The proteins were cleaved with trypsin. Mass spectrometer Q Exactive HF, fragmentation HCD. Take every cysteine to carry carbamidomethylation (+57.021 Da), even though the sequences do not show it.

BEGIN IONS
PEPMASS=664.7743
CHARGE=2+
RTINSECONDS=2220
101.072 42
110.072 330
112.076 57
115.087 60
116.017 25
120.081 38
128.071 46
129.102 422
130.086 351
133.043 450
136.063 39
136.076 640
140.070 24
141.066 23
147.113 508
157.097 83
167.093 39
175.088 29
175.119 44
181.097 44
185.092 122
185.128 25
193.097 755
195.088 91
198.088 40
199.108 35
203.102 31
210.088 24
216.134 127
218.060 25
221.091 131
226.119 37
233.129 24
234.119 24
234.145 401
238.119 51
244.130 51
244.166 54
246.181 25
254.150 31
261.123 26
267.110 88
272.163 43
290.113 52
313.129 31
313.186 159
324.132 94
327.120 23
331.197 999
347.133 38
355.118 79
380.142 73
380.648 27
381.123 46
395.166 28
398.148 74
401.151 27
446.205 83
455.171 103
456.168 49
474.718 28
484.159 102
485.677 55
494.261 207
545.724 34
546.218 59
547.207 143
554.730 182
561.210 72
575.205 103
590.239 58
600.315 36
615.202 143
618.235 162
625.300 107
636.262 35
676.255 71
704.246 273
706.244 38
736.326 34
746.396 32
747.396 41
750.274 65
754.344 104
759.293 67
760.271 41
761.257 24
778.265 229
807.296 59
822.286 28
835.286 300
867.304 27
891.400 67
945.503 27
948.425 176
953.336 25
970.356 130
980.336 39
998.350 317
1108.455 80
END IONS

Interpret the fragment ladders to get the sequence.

Precursor record: m/z 664.7743 | charge 2+ | neutral mass 1327.534 Da.

y series, read from the C-terminus, starting from water plus a proton (19.018):
y1 147.113: +128.095 = K
y2 234.145: +87.032 = S
y3 331.197: +97.052 = P
y4 494.261: +163.064 = Y
y5 625.300: +131.039 = M
y6 754.344: +129.044 = E
y7 891.400: +137.056 = H
y8 948.425: +57.025 = G
y9 1108.455: +160.030 = C(+57.02)
Remainder from the last y ion to MH+: 220.09 = tentatively G + Y, order unknown

Here is the b series, read from the N-terminus and starting from a proton (1.007):
b2 221.091: +220.084 = tentatively G + Y, order unknown
b3 381.123: +160.032 = C(+57.02)
b5 575.205: +194.082 = tentatively G + H, order unknown
b6 704.246: +129.041 = E
b7 835.286: +131.040 = M
b8 998.350: +163.064 = Y
From the last b ion to the whole peptide (MH+, less water): 312.18 = a gap, left open

Partial sequence: {220.084}CGHEMYPSK.

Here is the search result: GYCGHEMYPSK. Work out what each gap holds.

220.084 = GY (calculated 220.085)
Peptide mass: 1327.533 Da (calculated).

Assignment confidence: confident, 99%
Peak identities: imm H (110.072); y1-18 (129.102); y1-17 (130.086); imm C(cam) (133.043); imm Y (136.076); y1 (147.113); PS-28 internal (157.097); GH-28 internal (167.093); PS internal (185.092); a2 (193.097); GH internal (195.088); y2-18 (216.134); CG internal (218.060); b2 (221.091); YP-28 internal (233.129); y2 (234.145); YP internal (261.123); HE internal (267.110); y3-18 (313.186); GHE internal (324.132); y3 (331.197); CGH internal (355.118); HEM-18 internal (380.142); b3 (381.123); HEM internal (398.148); y7(2+) (446.205); GHEM internal (455.171); y8(2+) (474.718); CGHE internal (484.159); y4 (494.261); y9-18(2+) (545.724); y9-17(2+) (546.218); a5 (547.207); y9(2+) (554.730); HEMY internal (561.210); b5 (575.205); y5 (625.300); y10(2+) (636.262); a6 (676.255); b6 (704.246); y6 (754.344); a7 (807.296); b7 (835.286); y7 (891.400); y8 (948.425); a8 (970.356); b8-18 (980.336); b8 (998.350); y9 (1108.455)